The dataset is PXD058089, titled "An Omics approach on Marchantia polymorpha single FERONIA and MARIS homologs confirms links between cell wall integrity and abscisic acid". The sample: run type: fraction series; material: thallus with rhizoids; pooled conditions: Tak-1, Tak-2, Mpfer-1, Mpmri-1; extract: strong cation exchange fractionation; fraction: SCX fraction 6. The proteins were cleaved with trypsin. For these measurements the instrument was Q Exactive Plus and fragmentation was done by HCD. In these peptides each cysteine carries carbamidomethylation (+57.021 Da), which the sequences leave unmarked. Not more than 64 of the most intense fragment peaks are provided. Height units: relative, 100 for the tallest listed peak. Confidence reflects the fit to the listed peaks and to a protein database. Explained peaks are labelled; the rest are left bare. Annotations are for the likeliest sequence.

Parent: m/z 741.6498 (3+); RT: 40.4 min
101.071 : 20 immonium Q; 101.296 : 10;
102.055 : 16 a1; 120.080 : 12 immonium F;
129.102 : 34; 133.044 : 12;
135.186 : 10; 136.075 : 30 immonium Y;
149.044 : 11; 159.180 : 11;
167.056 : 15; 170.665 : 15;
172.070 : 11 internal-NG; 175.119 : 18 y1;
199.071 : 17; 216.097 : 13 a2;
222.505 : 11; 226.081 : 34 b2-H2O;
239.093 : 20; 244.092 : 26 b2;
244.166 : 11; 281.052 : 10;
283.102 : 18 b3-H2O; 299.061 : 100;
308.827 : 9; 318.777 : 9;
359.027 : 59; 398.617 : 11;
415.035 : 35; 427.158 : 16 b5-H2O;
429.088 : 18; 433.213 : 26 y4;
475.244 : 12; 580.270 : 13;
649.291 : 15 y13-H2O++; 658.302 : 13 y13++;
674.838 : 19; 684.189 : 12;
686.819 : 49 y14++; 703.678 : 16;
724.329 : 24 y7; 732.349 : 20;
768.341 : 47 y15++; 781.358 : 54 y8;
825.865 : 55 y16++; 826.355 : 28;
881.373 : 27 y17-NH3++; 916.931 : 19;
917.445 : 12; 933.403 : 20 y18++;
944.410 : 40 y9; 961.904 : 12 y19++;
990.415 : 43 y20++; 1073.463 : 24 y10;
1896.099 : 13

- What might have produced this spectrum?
  ENGGSQDYGGGKEYGGSFGSNR
Est. probability: 99%

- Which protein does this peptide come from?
  RNA helicase (AXG93_2035s1410, A0A176VQ24), residues 27 to 48; number of other genes with the same peptide: 1.

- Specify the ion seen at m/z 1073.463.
  That's y10 at m/z 1073.463, in other words the last 10 residues (EYGGSFGSNR), charge 1+.

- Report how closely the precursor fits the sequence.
  Referenced to the computed m/z of 741.6493, the error is +0.7 ppm.